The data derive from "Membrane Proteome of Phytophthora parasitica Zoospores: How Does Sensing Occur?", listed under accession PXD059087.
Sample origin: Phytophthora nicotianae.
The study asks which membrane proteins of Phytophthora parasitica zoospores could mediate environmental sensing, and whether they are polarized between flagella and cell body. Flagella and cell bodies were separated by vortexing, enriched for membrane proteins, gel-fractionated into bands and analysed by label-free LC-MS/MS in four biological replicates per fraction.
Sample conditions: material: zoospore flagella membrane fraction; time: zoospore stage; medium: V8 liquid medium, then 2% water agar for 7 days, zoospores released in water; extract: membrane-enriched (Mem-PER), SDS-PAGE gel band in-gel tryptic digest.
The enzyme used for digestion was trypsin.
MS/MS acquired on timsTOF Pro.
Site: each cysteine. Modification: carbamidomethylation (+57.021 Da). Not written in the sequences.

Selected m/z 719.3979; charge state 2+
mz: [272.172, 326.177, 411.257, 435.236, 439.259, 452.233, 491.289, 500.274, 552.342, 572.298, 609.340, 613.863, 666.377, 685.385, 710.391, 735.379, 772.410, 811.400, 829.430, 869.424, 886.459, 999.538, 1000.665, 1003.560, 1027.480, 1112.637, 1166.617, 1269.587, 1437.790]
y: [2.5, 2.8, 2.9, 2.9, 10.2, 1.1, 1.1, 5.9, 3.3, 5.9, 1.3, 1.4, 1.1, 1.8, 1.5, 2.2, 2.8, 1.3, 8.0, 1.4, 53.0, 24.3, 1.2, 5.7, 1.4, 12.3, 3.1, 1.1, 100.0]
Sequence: [-17.0265]-QTLLLGGSIHYPR
Conf.: firm
Formula: C66H104N18O18 | Mass error: +2.5 ppm | Share of listed intensity explained: 94% | Order not fixed by the main ion series: Q1-L3, P12-R13
Peaks accounted for:
m/z 1437.790: p
m/z 886.459: y8
m/z 999.538: y9
m/z 1112.637: y10
m/z 439.259: b4
m/z 829.430: y7
m/z 500.274: y9++
m/z 572.298: y4
m/z 1003.560: b10
m/z 552.342: b5
m/z 1166.617: b11
m/z 435.236: y3
m/z 772.410: y6
m/z 326.177: b3
m/z 272.172: y2
m/z 685.385: y5
m/z 710.391: p-H2O++
m/z 869.424: y8-NH3
m/z 666.377: b7